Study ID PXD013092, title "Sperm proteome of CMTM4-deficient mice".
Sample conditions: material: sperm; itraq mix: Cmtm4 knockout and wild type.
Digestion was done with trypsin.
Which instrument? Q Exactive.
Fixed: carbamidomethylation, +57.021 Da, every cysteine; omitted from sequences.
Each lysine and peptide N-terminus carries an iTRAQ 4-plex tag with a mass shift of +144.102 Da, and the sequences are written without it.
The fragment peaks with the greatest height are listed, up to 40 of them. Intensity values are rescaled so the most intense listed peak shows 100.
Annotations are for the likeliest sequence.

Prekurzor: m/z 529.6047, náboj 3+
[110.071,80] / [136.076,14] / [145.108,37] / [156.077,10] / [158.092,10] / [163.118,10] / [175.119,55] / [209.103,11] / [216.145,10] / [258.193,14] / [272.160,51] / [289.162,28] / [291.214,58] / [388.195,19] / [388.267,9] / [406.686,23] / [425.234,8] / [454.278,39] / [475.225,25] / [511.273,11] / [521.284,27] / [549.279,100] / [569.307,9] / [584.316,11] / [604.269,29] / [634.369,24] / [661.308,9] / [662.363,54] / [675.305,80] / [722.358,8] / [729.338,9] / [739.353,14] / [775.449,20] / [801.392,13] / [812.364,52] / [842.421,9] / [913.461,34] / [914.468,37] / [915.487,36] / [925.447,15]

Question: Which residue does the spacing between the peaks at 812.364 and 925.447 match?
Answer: Spacing 113.083 -> leucine or isoleucine (L/I), residue mass 113.084.

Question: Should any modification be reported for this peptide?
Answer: No, none.

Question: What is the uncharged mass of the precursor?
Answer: 1585.792 Da = 3 × (m/z − 1.00728).

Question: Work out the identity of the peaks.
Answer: 175.119 -> y1 | 475.225 -> y4 | 604.269 -> y5 | 675.305 -> y6 | 812.364 -> y7 | 406.686 -> y7(2+) | 925.447 -> y8 | 289.162 -> b2 | 549.279 -> b4 | 662.363 -> b5 | 775.449 -> b6 | 158.092 -> y1-NH3 | 521.284 -> a4 | 634.369 -> a5 | 209.103 -> internal HA | 110.071 -> immonium H | 136.076 -> immonium Y | 145.108 -> intact tag

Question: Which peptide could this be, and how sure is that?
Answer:
#1 GSPYIIHAEGNER - 0.99

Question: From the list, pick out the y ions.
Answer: y1, y4, y5, y6, y7 and y8.